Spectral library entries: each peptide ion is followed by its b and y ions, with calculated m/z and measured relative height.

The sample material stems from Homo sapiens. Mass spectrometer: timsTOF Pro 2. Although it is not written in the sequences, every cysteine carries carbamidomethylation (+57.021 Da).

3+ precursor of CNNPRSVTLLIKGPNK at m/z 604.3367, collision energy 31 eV
261.1557 15 y2
275.0808 29 b2
321.6425 18 b5++
358.2085 10 y3
365.1585 23 b6++
385.2502 24 y7++
389.1238 20 b3
414.6927 14 b7++
415.2299 50 y4
441.7922 15 y8++
465.2165 49 b8++
492.3160 16 y9++
521.7585 31 b9++
543.3250 77 y5
578.3006 17 b10++
642.2776 11 b5
656.4090 100 y6
663.4168 18 y12++
698.8901 18 b12++
711.9432 52 y13++
727.4008 14 b13++
729.3097 17 b6
768.9647 54 y14++
769.4930 58 y7
775.9272 23 b14++
825.9861 12 y15++
828.3781 29 b7
832.9487 23 b15++
882.5771 9 y8
929.4258 37 b8
983.6248 9 y9
1042.5099 32 b9
1082.6932 9 y10
1155.5939 13 b10
1268.6780 18 b11

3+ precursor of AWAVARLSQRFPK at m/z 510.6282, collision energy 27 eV
258.1237 20 b2
329.1608 19 b3
516.3091 11 y8++
547.3351 9 y4
551.8276 13 y9++
601.3618 21 y10++
636.8804 100 y11++
643.8594 16 b11++
675.3937 8 y5
729.9200 16 y12++
762.4257 12 y6

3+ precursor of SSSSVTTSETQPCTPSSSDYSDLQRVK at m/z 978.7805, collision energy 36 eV
349.1354 78 b4
423.2456 68 y7++
448.2038 48 b5
504.7773 82 y8++
549.2515 48 b6
643.4250 52 y5
649.3228 90 y11++
650.2991 100 b7
692.8388 61 y12++
737.3312 61 b8
741.3652 29 y13++
791.8890 45 y14++
866.3738 45 b9
920.4307 61 y16++
967.4214 22 b10
984.4600 59 y17++
1034.9839 27 y18++
1095.4800 29 b11
1099.5051 100 y19++
1143.0211 68 y20++
1193.5450 51 y21++
1244.0688 55 y22++
1293.6030 66 y23++
1297.6383 58 y11
1337.1190 53 y24++
1345.0801 46 b25++
1453.6111 25 b14

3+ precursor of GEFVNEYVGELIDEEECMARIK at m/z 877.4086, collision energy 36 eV
334.1397 78 b3
433.2082 29 b4
547.2511 39 b5
676.2937 46 b6
846.9002 100 y14++
896.4344 68 y15++
1099.5088 60 y18++
1222.5773 44 y20++

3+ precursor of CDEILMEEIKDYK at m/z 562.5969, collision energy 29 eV
276.0649 53 b2
310.1761 43 y2
405.1075 100 b3
425.2031 73 y3
518.1915 45 b4
553.2980 30 y4
584.7996 69 y9++
631.2756 63 b5
631.2938 25 b10++
688.8073 69 b11++
705.8629 64 y11++
795.4247 57 y6
891.3586 21 b7
924.4673 47 y7
1055.5078 55 y8
1168.5918 43 y9

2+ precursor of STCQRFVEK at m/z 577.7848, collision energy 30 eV
633.2773 46 b5
780.3458 63 b6
806.4519 100 y6
879.4141 81 b7
966.4825 64 y7
1008.4567 24 b8

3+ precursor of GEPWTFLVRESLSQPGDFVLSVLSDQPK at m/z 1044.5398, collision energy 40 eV
244.1656 54 y2
372.2242 41 y3
487.2511 36 y4
571.2511 4 b5
574.2831 71 y5
687.3672 70 y6
708.3695 57 b12++
718.3195 53 b6
751.3985 100 y14++
751.8856 82 b13++
786.4356 18 y7
815.4278 50 y15++
815.9149 38 b14++
831.4036 40 b7
858.9438 37 y16++
873.4677 22 y8
915.4858 63 y17++
930.4720 13 b8
950.4654 27 b17++
959.0018 40 y18++
986.5517 52 y9
1023.9996 33 b18++
1073.5338 29 b19++
1085.6201 41 y10
1130.0758 42 b20++
1151.1079 48 y21++
1173.5919 37 b21++
1207.6499 34 y22++
1223.1261 31 b22++
1232.6885 21 y11
1281.1841 40 y23++
1302.6477 24 b11
1323.1841 11 b24++
1331.7080 21 y24++
1347.7155 28 y12
1380.6976 45 b25++
1404.7369 16 y13
1415.7318 12 b12
1424.7477 37 y25++
1501.7897 28 y14
1502.7638 36 b13
1630.8224 9 b14

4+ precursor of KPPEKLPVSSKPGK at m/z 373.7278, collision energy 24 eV
301.1870 36 y3
302.1767 84 y6++
323.2078 64 b3
351.7109 68 y7++
400.2372 61 y8++
429.2820 30 y4
452.2504 62 b4
516.3140 60 y5
532.3110 85 b10++
580.3453 79 b5
585.3481 100 y11++
603.3461 79 y6
633.8745 81 y12++
693.4294 59 b6
702.4145 74 y7
799.4672 53 y8

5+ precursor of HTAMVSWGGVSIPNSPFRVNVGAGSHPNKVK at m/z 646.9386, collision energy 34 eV
239.1139 68 b2
310.1510 70 b3
374.2762 43 y3
441.1915 55 b4
464.2107 62 b9++
469.2643 59 y9++
497.7751 71 y10++
540.2599 44 b5
547.3093 68 y11++
557.2609 45 b11++
585.3719 75 y5
604.3307 74 y12++
627.2919 34 b6
722.4308 16 y6
813.3712 35 b7
853.9761 47 y16++
866.4843 50 y8
870.3927 6 b8
897.4921 100 y17++
927.4141 32 b9
937.5214 41 y9
954.5135 55 y18++
994.5428 38 y10
1003.0399 66 y19++
1012.5122 24 b19++
1113.5146 32 b11
1152.6322 51 y22++
1226.5986 25 b12

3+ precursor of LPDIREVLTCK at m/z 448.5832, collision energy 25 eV
307.1435 43 y2
408.1911 60 y3
509.7893 100 y8++
567.3028 71 y9++
615.8292 42 y10++
749.3862 49 y6
823.4672 45 b7